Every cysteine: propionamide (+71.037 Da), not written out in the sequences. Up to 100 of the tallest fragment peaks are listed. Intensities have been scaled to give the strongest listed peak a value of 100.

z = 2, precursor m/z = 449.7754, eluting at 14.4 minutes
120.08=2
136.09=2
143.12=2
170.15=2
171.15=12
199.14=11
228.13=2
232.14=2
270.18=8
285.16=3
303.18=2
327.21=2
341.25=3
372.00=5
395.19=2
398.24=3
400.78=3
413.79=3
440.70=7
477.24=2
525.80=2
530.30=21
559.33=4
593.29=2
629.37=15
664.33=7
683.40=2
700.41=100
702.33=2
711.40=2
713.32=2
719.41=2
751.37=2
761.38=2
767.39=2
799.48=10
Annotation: a2 at 171.15 | b2 at 199.14 | y2 at 232.14 | b3 at 270.18 | AVN internal at 285.16 | y3 at 303.18 | y5 at 530.30 | y6 at 629.37 | y7 at 700.41 | y8 at 799.48
Leading candidate: VVAVNIAGR
P(correct): 99%
Close rivals: none
Elemental formula: C39H71N13O11 | Mass error: -3.7 ppm | Matched intensity: 72% | Measured neutral mass: 897.536 Da

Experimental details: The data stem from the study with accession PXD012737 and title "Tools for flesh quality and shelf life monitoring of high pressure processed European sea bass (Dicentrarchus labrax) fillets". Sample species: Dicentrarchus labrax. Conditions of this sample: run type: pooled QC. Protein cleavage by trypsin. The data come from TripleTOF 5600.